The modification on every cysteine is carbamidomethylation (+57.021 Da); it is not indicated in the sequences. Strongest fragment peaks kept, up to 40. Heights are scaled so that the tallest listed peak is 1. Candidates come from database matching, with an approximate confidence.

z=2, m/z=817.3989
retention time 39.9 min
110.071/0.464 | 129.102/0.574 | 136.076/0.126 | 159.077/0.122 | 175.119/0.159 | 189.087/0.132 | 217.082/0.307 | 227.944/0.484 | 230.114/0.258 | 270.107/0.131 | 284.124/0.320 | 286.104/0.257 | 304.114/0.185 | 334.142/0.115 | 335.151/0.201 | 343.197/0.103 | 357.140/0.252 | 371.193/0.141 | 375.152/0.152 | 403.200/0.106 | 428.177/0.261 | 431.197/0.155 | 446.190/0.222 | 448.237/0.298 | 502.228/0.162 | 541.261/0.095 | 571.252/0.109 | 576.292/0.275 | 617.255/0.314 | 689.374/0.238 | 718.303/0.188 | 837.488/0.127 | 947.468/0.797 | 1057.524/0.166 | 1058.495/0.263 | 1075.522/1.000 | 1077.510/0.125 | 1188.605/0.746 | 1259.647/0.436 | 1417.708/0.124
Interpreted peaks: 175.12 -> y1, 335.15 -> y2, 448.24 -> y3, 576.29 -> y4, 689.37 -> y5, 947.47 -> y7, 1075.52 -> y8, 1188.61 -> y9, 1259.65 -> y10, 1417.71 -> y12, 217.08 -> b2, 304.11 -> b3, 375.15 -> b4, 446.19 -> b5, 1058.50 -> b10, 1057.52 -> y8-H2O, 286.10 -> b3-H2O, 357.14 -> b4-H2O, 428.18 -> b5-H2O, 541.26 -> b6-H2O, 189.09 -> a2, 159.08 -> internal-SA, 230.11 -> internal-SAA, 343.20 -> internal-SAAL, 371.19 -> internal-LQE
Call: SESAALQEELQLCR
Estimated confidence: confident
Calculated monoisotopic mass: 1632.7777 Da
Error: +3.4 ppm
Intensity explained: 67%
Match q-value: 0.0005
Measured neutral mass: 1632.783 Da
Residues the ladder does not order: S1-E2

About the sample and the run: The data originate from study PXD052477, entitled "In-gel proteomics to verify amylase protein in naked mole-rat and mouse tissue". The study covers Mus musculus and Heterocephalus glaber. Experimental condition: extract: in-gel tryptic digest. Proteins were subjected to digestion with trypsin. Instrument: Orbitrap Exploris 480; fragmentation: HCD.